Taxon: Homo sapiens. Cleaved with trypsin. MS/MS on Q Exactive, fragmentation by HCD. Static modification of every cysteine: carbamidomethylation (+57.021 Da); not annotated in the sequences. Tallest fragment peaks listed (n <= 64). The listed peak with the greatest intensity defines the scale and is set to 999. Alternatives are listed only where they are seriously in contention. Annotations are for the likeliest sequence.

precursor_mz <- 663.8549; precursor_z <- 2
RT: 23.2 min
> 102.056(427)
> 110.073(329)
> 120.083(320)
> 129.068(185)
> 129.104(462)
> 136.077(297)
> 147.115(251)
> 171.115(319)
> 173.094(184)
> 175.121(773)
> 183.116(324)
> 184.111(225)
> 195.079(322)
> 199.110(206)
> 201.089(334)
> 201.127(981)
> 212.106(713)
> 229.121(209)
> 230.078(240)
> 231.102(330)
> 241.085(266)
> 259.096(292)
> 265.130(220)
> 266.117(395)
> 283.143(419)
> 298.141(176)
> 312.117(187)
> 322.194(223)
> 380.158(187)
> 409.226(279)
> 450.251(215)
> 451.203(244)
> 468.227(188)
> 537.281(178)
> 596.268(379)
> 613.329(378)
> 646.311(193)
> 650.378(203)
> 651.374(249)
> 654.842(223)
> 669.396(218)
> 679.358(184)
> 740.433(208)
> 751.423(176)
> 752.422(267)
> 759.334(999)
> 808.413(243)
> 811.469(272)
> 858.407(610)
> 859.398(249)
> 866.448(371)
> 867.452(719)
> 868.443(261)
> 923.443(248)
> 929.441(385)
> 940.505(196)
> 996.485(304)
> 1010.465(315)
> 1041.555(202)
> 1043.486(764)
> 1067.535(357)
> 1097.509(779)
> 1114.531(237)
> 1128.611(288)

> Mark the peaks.
y1 175.121
imm E 102.056
y11++ 613.329
imm H 110.073
a2 171.115
y7 811.469
prec-H2O++ 654.842
y5 669.396
y6 740.433
b2 199.110
y9 1041.555
y8 940.505

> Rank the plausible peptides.
TPSTEAAHIMLR
Confidence: firm